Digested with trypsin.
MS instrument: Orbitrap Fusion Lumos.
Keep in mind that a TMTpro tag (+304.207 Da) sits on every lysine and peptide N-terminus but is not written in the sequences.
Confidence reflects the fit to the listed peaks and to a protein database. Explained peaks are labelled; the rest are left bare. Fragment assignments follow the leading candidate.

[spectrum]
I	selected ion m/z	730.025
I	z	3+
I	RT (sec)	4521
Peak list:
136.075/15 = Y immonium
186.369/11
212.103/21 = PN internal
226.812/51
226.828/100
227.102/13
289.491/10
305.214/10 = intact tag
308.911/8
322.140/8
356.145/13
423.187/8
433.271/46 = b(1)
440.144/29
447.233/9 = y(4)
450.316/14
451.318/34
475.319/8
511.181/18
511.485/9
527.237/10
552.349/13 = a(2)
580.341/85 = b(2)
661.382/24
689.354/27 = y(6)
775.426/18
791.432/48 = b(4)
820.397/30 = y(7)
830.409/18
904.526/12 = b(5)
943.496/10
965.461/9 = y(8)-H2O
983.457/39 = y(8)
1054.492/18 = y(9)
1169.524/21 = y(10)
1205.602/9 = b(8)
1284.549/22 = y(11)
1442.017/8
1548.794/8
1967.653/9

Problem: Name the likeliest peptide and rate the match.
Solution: QFPNIDN[+0.9840]AYMELGTNR, very high, 99%

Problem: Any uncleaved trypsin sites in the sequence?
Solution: No site was missed.

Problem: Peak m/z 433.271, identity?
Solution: It is b(1) at m/z 433.271: the first residue (Q), charge 1+.

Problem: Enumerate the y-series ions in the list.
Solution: y4, y6, y7, y8, y9, y10 and y11.

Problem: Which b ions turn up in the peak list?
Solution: b1, b2, b4, b5 and b8.